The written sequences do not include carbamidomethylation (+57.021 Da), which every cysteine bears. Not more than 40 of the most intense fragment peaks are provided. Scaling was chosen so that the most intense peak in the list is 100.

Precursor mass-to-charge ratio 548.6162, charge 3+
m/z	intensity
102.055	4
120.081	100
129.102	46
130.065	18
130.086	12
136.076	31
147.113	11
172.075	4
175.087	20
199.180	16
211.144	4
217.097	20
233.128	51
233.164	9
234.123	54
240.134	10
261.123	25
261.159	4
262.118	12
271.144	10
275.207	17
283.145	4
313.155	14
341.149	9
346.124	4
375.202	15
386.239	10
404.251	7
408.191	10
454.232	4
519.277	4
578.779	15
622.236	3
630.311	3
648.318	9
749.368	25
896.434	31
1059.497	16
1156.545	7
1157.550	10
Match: NFLLPYFTEDEKK
Estimated confidence: 99%
Could also be: -
Calculated mass: 1642.8243 Da
Backbone bonds with an ion: 11 of 12
Neutral mass: 1642.827 Da
Peak assignments:
mz,ion
147.113,y1+
275.207,y2+
404.251,y3+
519.277,y4+
648.318,y5+
749.368,y6+
896.434,y7+
1059.497,y8+
1156.545,y9+
578.779,y9++
262.118,b2+
375.202,b3+
129.102,y1-H2O+
130.086,y1-NH3+
386.239,y3-H2O+
630.311,y5-H2O+
234.123,a2+
211.144,LP internal
233.128,PY-CO internal
233.164,FL-CO internal
261.123,PY internal
261.159,FL internal
346.124,TED internal
408.191,PYF internal
102.055,imm(E)
120.081,imm(F)
136.076,imm(Y)
1157.550,y9+ M+1

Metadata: Sample from Homo sapiens. Recorded for this sample: method: PRM, Q Exactive, gel band 75-150 kDa; material: recombinant human full-length alpha-Klotho protein (control). Fragmentation | HCD.